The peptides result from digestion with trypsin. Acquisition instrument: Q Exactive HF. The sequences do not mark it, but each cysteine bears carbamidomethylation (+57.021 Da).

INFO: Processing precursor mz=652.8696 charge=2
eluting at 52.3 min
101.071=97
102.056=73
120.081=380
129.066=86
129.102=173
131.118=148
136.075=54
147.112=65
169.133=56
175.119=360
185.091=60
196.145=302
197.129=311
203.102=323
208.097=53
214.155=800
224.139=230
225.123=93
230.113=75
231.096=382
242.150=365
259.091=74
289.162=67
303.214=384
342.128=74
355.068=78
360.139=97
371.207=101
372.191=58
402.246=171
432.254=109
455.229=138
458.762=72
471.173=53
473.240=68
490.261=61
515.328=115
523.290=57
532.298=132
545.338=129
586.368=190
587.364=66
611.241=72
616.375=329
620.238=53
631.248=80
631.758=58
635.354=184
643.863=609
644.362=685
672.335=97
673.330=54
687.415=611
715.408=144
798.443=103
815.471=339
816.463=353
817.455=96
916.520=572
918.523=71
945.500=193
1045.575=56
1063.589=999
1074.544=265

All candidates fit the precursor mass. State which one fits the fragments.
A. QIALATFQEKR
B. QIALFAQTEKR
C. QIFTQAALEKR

Choice C, QIFTQAALEKR. How many b and y ions match? 6 for A, 6 for B and 13 for C.

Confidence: very high
Peak identities: 175.119 y1+ | 303.214 y2+ | 432.254 y3+ | 545.338 y4+ | 616.375 y5+ | 687.415 y6+ | 815.471 y7+ | 916.520 y8+ | 458.762 y8++ | 1063.589 y9+ | 532.298 y9++ | 242.150 b2+ | 490.261 b4+ | 798.443 y7-NH3+ | 1045.575 y9-H2O+ | 523.290 y9-H2O++ | 224.139 b2-H2O+ | 225.123 b2-NH3+ | 371.207 b3-H2O+ | 372.191 b3-NH3+ | 473.240 b4-NH3+ | 672.335 b6-NH3+ | 101.071 a1+ | 214.155 a2+ | 643.863 p-H2O++ | 644.362 p-NH3++ | 230.113 int(TQ) | 102.056 E immonium | 120.081 F immonium
Probably co-isolated: TEEETEAIINR [z=2] - 231.096 b2+ | 289.162 y2+ | 360.139 b3+ | 402.246 y3+ | 515.328 y4+ | 586.368 y5+ | 715.408 y6+ | 945.500 y8+ | 1074.544 y9+